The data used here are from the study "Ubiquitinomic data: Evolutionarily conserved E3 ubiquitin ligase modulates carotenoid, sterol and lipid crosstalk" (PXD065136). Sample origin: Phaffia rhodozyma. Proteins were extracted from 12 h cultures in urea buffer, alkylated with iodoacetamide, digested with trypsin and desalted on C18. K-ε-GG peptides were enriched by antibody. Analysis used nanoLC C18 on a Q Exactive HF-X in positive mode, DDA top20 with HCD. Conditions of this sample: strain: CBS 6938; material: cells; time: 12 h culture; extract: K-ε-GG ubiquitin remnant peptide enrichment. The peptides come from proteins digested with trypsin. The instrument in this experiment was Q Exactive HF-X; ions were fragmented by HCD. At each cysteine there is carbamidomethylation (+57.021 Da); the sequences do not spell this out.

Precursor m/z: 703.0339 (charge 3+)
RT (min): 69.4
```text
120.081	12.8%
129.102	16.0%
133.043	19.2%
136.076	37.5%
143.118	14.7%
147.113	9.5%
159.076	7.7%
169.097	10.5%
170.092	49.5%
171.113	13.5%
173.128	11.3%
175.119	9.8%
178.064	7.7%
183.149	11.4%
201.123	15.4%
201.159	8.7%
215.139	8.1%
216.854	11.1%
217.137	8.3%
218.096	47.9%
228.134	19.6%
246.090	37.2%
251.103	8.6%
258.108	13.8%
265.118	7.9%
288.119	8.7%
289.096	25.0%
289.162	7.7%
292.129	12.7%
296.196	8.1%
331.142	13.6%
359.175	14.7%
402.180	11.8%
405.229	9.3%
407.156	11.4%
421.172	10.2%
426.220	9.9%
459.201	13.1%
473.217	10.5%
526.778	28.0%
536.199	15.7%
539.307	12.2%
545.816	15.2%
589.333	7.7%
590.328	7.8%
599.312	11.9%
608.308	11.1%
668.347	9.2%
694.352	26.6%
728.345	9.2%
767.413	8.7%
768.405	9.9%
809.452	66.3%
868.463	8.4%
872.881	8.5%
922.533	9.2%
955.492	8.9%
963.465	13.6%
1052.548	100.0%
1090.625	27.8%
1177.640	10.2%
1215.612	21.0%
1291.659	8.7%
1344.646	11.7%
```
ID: VACQIASAESPALPIHSIDK (99%)
Molecular formula: C91H151N25O30S
Monoisotopic mass: 2106.0779 Da
Error: +0.9 ppm
Matched intensity: 27%
Bond coverage: 10 of 19
Neutral mass: 2106.080 Da
Labelled peaks: 129.10: y1-H2O, 133.04: immonium C(cam), 143.12: a2, 147.11: y1, 171.11: b2, 288.12: internal-SAE, 331.14: b3, 402.18: internal-CQI, 405.23: y7++, 459.20: b4, 473.22: internal-ACQI, 545.82: y10++, 589.33: y11++, 599.31: y5, 768.41: y15++, 809.45: y7, 922.53: y8, 1090.63: y10
Likely interfering peptide: NMIDYQEYPSTVELHNR [z=3] - 175.12: y1, 246.09: b2, 289.16: y2, 359.18: b3, 426.22: y3, 539.31: y4, 668.35: y5, 767.41: y6, 868.46: y7, 955.49: y8, 1052.55: y9, 1215.61: y10, 1344.65: y11